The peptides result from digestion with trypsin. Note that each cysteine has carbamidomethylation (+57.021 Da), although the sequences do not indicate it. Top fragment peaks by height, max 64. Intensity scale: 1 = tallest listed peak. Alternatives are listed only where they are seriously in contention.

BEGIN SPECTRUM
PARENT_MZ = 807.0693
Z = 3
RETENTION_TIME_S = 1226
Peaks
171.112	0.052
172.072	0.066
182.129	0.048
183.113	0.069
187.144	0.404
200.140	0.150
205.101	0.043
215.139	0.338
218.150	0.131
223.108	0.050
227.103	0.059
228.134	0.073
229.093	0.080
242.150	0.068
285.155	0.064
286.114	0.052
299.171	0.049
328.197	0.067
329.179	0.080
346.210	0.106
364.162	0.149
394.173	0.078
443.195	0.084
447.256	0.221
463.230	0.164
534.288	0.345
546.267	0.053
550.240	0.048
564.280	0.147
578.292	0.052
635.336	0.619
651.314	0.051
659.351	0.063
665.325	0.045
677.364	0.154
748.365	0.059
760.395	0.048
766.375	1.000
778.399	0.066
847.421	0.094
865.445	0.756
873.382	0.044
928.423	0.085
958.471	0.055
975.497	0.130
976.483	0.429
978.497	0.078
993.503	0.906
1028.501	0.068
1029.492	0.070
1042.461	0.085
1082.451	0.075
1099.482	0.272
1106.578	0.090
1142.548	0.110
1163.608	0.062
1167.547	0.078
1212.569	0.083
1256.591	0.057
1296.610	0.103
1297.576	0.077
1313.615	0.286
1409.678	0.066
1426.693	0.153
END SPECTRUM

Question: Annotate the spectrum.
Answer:
| m/z | ion |
|---|---|
| 766.375 | y7 |
| 993.503 | y9 |
| 865.445 | b8 |
| 635.336 | y6 |
| 976.483 | y9-NH3 |
| 187.144 | a2 |
| 534.288 | y5 |
| 215.139 | b2 |
| 1313.615 | b12 |
| 447.256 | y4 |
| 463.230 | int. PEHV |
| 677.364 | b6 |
| 1426.693 | b13 |
| 200.140 | y2-H2O |
| 364.162 | int. PEH |
| 564.280 | int. PEHVT |
| 218.150 | y2 |
| 975.497 | y9-H2O |
| 1142.548 | b10 |
| 346.210 | y3 |
| 1106.578 | y10 |
| 229.093 | int. NN |
| 329.179 | y3-NH3 |
| 228.134 | int. QV |
| 1028.501 | b9 |
| 242.150 | int. IQ |
| 328.197 | y3-H2O |
| 1409.678 | b13-NH3 |
| 172.072 | int. NG |
| 285.155 | int. NGI |
| 659.351 | b6-H2O |
| 1163.608 | y11 |
| 227.103 | int. PE |
| 748.365 | y7-H2O |
| 1256.591 | b11 |
| 578.292 | b5 |
| 286.114 | int. NNG |
| 171.112 | int. GI |
| 651.314 | int. PEHVTS |
| 299.171 | int. GIQ |
| 760.395 | b7-H2O |

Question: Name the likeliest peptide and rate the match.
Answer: ITPEHVTSYNNGIQVMTSTQAK - 99%